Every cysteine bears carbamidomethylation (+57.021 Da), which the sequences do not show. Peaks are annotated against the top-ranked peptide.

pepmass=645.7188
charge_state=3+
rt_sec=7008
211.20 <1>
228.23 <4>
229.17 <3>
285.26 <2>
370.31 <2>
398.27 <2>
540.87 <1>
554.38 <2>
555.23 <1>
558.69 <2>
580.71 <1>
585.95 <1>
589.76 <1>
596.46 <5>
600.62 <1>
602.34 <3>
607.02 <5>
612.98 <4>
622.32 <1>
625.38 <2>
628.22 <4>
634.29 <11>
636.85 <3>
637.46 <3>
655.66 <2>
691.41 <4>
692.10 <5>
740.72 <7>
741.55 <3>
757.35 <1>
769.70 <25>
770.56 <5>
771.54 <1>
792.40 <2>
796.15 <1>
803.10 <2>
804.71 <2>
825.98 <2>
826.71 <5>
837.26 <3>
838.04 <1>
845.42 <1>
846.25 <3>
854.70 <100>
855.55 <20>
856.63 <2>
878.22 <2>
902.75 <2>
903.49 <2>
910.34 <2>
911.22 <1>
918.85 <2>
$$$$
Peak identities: 691.41 -> y13++, 769.70 -> y15++ +GV, 825.98 -> y16++ +L, 854.70 -> y17++ +G, 228.23 -> b2 +VQ, 398.27 -> b4 +GL, 902.75 -> b18++
Sequence: VQGLGVASDVVRKVAQVPL
How sure: 0.99
PTMs: none | Chemical formula: C86H151N25O25 | Share of listed intensity explained: 52% | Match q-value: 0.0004 | Measured neutral mass: 1934.135 Da | Residues whose order the peaks leave open: V1-Q2, G5-V6, A7-P18

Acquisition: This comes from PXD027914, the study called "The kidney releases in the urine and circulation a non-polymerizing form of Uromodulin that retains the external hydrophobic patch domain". Origin (species): Homo sapiens. Protein cleavage by chymotrypsin. These are CID spectra. The fragment scans are low resolution (about ±0.5 m/z).